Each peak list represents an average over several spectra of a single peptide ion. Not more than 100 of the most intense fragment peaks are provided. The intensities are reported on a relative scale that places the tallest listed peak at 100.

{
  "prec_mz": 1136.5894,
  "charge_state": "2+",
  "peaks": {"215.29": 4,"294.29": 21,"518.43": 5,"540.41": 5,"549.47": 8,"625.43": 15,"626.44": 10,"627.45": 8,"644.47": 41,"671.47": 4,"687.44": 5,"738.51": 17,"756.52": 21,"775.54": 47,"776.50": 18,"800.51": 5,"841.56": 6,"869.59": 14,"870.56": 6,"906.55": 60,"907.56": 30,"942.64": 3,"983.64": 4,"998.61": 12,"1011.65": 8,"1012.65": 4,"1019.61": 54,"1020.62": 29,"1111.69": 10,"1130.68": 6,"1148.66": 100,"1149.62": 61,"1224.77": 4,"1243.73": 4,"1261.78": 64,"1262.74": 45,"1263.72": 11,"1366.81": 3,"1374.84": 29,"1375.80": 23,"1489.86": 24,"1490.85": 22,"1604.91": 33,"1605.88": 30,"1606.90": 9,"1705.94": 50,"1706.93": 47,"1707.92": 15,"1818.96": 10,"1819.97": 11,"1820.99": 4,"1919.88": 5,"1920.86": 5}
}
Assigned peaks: 644.47 y5, 775.54 y6, 906.55 y7, 1019.61 y8, 1148.66 y9, 1261.78 y10, 1374.84 y11, 1489.86 y12, 1604.91 y13, 1705.94 y14, 1818.96 y15, 1011.65 b10, 1366.81 b13, 1130.68 y9-H2O, 1243.73 y10-H2O, 549.47 b6-H2O, 983.64 a10, 776.50 y6 isotope, 907.56 y7 isotope, 1012.65 b10 isotope, 1020.62 y8 isotope, 1149.62 y9 isotope, 1262.74 y10 isotope, 1375.80 y11 isotope, 1490.85 y12 isotope, 1605.88 y13 isotope, 1706.93 y14 isotope, 1819.97 y15 isotope
Interpretation: AALPTLTDDLIELMMQPPFR
Chance of being right: 99%
Modified residues: none | Calculated monoisotopic mass: 2271.1643 Da | Explained intensity: 79% | Backbone bonds with an ion: 11 of 19 | Protein match: Cyanate hydratase (CYN, B6TTW1) | Residues: 59-78 | Organism: Zea mays | Residues whose order the peaks leave open: A1-T5, Q16-R20

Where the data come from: The sample under study is from Zea mays. Dissociation method: HCD. Fragment masses are of low resolution, good to about 0.5 m/z.